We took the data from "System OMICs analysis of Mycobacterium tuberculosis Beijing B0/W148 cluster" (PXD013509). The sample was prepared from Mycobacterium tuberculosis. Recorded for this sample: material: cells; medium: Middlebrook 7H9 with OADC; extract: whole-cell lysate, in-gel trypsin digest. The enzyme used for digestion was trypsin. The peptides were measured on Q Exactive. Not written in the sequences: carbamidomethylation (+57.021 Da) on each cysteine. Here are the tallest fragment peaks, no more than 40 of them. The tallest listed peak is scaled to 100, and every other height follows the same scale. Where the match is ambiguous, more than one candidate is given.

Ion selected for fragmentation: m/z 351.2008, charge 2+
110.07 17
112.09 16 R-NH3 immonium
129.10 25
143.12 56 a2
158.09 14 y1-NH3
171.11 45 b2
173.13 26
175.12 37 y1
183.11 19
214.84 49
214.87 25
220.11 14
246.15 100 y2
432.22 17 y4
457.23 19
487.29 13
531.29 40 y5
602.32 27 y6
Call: VAVADAR (99%)
Monoisotopic mass: 700.3868 Da
Precursor mass error: +0.4 ppm
Protein: Small ribosomal subunit protein bS16 (rpsP, P9WH53)
Position in protein: 20-26
Measured neutral mass: 700.387 Da